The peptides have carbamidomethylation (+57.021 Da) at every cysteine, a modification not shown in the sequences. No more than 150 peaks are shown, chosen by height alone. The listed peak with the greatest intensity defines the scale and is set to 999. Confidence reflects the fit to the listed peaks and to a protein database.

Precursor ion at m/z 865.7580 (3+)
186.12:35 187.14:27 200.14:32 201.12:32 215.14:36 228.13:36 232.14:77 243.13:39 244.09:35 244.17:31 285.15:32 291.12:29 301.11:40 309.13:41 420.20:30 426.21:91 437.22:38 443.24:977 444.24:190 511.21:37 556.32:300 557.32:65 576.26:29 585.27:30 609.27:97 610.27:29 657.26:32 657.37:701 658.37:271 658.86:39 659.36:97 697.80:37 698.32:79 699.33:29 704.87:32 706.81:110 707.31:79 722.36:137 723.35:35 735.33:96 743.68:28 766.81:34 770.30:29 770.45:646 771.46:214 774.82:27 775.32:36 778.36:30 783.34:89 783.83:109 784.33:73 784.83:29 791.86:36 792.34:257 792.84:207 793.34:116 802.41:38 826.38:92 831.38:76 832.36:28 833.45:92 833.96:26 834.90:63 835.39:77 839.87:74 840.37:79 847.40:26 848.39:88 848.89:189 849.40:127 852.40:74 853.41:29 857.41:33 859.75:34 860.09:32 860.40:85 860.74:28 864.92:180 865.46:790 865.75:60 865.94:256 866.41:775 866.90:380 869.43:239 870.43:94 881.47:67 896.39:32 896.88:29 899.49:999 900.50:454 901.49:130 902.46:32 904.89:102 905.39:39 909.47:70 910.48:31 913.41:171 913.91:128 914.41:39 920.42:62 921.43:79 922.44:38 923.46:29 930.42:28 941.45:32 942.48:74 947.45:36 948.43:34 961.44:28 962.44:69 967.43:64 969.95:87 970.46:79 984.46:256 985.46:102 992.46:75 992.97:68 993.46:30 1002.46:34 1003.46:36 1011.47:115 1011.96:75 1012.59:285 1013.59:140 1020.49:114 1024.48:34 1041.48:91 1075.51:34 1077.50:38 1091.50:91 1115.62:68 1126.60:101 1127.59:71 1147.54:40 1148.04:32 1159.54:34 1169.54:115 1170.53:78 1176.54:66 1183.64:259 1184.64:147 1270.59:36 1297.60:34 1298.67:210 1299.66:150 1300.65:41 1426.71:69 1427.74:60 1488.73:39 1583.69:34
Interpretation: GNHKGDLFN(+0.98)GQQDGNIEITLPNGR, probability 0.99
Calculated monoisotopic mass: 2594.2473 Da | Precursor mass error: +1.9 ppm | Intensity explained: 64% | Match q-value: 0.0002 | Protein match: Apolipophorins (100120378, A0A7M7G5E8) | Residues: 1527-1550 | Precursor neutral mass: 2594.252 Da | Residues the ladder does not order: G1-H3, G5-D6, P21-N22, G23-R24
Assigned peaks: 186.12 internal KG, 187.14 internal IT-CO, 200.14 internal NI-CO, 215.14 internal IT, 228.13 internal NI, 232.14 y2+, 243.13 internal IE, 244.09 internal QD, 285.15 internal GNI, 291.12 b3-H2O+, 301.11 internal N(+0.98)GQ, 309.13 b3+, 420.20 b4-NH3+, 426.21 y4-NH3+, 437.22 b4+, 443.24 y4+, 444.24 y4+ 13C, 556.32 y5+, 576.26 b11-H2O++, 585.27 b11++, 609.27 b6+, 610.27 b6+ 13C, 657.37 y6+, 658.37 y6+ 13C, 697.80 b13-H2O++, 704.87 y13-H2O++, 706.81 b13++, 707.31 b13++ 13C, 722.36 b7+, 735.33 b14++, 770.45 y7+, 771.46 y7+ 13C, 783.34 b15-H2O++, 783.83 b15-NH3++, 784.33 b15-NH3++ 13C, 784.83 b15-NH3++ 13C2, 792.34 b15++, 792.84 b15++ 13C, 839.87 b16-H2O++, 848.89 b16++, 852.40 b8-NH3+, 853.41 b8-NH3+ 13C, 859.75 prec-H2O+++, 860.09 prec-H2O+++ 13C, 865.75 prec+++, 869.43 b8+, 870.43 b8+ 13C, 881.47 y8-H2O+, 899.49 y8+, 900.50 y8+ 13C, 901.49 y8+ 13C2, 904.89 b17-NH3++, 905.39 b17-NH3++ 13C, 913.41 b17++, 913.91 b17++ 13C, 914.41 b17++ 13C2, 961.44 b18-NH3++, 967.43 b9-NH3+, 969.95 b18++, 970.46 b18++ 13C, 984.46 b9+, 985.46 b9+ 13C, 1011.47 b19-H2O++, 1011.96 b19-H2O++ 13C, 1012.59 y9+, 1013.59 y9+ 13C, 1020.49 b19++, 1041.48 b10+, 1169.54 b11+, 1183.64 y11+, 1184.64 y11+ 13C, 1297.60 b12+, 1298.67 y12+, 1299.66 y12+ 13C, 1426.71 y13+, 1583.69 b15+

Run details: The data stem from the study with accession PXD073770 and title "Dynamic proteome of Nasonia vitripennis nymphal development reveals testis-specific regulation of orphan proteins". The sample under study is from Nasonia vitripennis. Enzyme: trypsin. The mass spectrometer was Q Exactive HF.